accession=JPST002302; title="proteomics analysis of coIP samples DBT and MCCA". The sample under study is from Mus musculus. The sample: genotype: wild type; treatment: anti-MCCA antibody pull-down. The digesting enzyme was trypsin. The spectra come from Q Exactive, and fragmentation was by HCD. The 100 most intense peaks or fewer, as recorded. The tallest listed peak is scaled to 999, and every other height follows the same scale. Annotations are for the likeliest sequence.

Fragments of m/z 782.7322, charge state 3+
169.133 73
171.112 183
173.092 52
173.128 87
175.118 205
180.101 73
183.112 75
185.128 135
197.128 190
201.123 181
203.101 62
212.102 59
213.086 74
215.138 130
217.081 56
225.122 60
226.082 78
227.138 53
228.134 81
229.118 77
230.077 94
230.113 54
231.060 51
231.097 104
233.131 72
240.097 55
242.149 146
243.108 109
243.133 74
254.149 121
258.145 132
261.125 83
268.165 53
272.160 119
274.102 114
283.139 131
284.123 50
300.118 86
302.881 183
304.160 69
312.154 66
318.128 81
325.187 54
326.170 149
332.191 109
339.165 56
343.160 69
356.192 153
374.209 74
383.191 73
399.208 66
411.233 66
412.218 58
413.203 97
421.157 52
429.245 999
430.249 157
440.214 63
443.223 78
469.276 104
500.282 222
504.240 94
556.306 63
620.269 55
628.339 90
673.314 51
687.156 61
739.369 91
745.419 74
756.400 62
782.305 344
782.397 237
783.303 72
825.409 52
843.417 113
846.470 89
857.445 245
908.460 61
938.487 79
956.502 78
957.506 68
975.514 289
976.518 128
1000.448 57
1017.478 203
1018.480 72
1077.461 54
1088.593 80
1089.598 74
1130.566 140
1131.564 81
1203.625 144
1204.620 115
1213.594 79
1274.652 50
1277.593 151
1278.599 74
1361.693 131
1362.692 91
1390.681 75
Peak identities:
332.191 → y3 +GQK
429.245 → y4 +P
500.282 → y5 +A
628.339 → y6 +Q
756.400 → y7 +Q
857.445 → y8 +T
1017.478 → y9 +C[+57.0215]
1130.566 → y10 +L
1277.593 → y11 +M[+15.9949]
1390.681 → y12 +I
171.112 → b2 +AV
272.160 → b3 +T
843.417 → b8
956.502 → b9 +L
258.145 → y2-NH3
411.233 → y4-H2O
412.218 → y4-NH3
739.369 → y7-NH3
1000.448 → y9-NH3
1213.594 → y11-CH4SO
254.149 → b3-H2O
383.191 → b4-H2O
825.409 → b8-H2O
938.487 → b9-H2O
283.139 → int PGQ
300.118 → int TES-H2O
318.128 → int TES
356.192 → int INQ
374.209 → int LIM[+15.9949]
421.157 → int M[+15.9949]LC[+57.0215]
443.223 → int SINQ
469.276 → int INQL
430.249 → y4 M+1
957.506 → b9 M+1
1018.480 → y9 M+1
1131.564 → y10 M+1
1278.599 → y11 M+1
Suggested sequence: AVTESINQLIM[+15.9949]LC[+57.0215]TQQAPGQK, probability 0.99
Formula: C98H168N28O34S2
Precursor error: +1.2 ppm
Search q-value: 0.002
Protein: Talin-2 (Tln2, Q71LX4)
Position in protein: 1344-1364
Stretches of unproven order: A1-V2, E4-Q8, G19-K21